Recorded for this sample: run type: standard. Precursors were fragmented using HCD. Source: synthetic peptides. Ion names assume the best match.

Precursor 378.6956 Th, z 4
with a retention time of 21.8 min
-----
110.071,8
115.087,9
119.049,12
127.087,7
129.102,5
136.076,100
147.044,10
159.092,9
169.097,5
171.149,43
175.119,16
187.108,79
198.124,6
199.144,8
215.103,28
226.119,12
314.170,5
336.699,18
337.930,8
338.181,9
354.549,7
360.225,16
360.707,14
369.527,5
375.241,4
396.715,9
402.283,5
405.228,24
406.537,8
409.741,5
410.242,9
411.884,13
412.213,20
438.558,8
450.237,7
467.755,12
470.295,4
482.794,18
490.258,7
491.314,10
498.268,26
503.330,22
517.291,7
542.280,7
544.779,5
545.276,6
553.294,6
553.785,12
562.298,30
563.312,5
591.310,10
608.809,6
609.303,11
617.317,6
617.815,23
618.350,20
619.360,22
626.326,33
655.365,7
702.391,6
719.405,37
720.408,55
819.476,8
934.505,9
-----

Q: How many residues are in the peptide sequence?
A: Its length is 11 residues.

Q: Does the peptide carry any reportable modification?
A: No modification to report.

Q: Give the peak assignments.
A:
| m/z | ion |
|---|---|
| 110.071 | Imm-H |
| 136.076 | Imm-Y |
| 159.092 | Imm-W |
| 175.119 | y1 |
| 187.108 | y4^3 |
| 198.124 | int(PQ-CO) |
| 226.119 | int(PQ) |
| 336.699 | y5^2 |
| 337.930 | y10^4 |
| 338.181 | y10^4 13C |
| 396.715 | y6-NH3^2 |
| 405.228 | y6^2 |
| 450.237 | y10^3 |
| 498.268 | y7^2 |
| 542.280 | y4-NH3 |
| 553.785 | y8-NH3^2 |
| 562.298 | y8^2 |
| 617.815 | y9-NH3^2 |
| 626.326 | y9^2 |
| 655.365 | y5-NH3 |

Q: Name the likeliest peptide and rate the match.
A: YPQQWHLNNRR [confident]